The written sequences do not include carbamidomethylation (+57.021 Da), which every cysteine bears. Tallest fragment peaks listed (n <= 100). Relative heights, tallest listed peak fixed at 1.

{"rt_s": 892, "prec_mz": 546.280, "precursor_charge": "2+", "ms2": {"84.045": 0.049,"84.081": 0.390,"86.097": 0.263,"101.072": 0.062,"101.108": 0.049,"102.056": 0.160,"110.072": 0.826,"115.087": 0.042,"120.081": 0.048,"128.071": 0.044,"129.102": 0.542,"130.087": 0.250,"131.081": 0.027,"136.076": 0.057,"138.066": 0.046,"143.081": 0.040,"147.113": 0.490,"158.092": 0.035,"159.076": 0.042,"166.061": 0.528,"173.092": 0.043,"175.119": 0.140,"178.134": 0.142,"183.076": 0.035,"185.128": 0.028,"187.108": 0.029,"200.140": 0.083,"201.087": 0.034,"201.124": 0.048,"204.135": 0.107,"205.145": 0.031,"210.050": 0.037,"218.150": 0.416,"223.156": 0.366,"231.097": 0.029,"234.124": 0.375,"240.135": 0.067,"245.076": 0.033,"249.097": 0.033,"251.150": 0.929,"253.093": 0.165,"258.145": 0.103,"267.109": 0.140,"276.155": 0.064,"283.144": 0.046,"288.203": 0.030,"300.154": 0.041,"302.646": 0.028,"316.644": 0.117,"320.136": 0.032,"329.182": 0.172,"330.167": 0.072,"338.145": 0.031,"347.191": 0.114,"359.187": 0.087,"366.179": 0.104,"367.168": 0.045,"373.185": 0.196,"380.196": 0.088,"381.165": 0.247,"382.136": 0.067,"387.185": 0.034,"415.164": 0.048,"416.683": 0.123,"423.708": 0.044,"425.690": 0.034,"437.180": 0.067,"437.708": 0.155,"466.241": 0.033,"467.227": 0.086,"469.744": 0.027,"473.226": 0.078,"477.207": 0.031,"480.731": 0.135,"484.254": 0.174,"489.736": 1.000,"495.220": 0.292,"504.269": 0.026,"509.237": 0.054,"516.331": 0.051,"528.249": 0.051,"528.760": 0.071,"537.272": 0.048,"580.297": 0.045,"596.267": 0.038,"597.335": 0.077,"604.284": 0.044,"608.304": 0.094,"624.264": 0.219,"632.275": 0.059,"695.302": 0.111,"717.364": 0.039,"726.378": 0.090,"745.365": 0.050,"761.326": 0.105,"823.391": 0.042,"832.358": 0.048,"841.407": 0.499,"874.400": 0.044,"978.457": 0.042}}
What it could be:
  LHDELHEAK	99%
Formula: C47H74N14O16
Share of listed intensity explained: 70%
Bond coverage: 8 of 8
From protein: Paramyosin (unc-15, P10567)
Protein positions: 432-440
Residues whose order the peaks leave open: none
Peak identities: y8++ 489.736; b2 251.150; H immonium 110.072; y1-H2O 129.102; y7 841.407; y1 147.113; y2 218.150; K-NH3 immonium 84.081; a2 223.156; b4 495.220; L/I immonium 86.097; y1-NH3 130.087; b6++ 373.185; y4 484.254; y3-H2O 329.182; HD internal 253.093; E immonium 102.056; b7++ 437.708; HE internal 267.109; y8-H2O++ 480.731; y3 347.191; b3 366.179; b5 608.304; y6 726.378; ELH internal 380.196; y4-NH3 467.227; y2-H2O 200.140; b8++ 473.226; y5 597.335; y3-NH3 330.167; HDE internal 382.136; ELHE internal 509.237; b6 745.365; K immonium 101.108; E-H2O immonium 84.045; y2-NH3 201.124; prec-H2O++ 537.272; b7 874.400; EA-CO internal 173.092; y7-H2O 823.391; y8 978.457; a6 717.364; EA-H2O internal 183.076; EA internal 201.087; y4-H2O 466.241; DE internal 245.076; HE-H2O internal 249.097; HEA-H2O internal 320.136; b4-H2O 477.207; HEA internal 338.145

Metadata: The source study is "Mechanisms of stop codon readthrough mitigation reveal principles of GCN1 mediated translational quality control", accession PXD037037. Species in the dataset: Caenorhabditis elegans and Homo sapiens. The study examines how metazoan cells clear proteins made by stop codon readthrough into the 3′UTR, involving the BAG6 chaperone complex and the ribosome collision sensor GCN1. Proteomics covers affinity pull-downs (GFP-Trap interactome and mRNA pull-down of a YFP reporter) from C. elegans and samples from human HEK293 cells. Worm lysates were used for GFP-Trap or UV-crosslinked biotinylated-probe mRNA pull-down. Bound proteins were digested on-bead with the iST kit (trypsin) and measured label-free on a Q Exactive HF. Proteins were proteolysed with trypsin. Acquired on Q Exactive HF with HCD.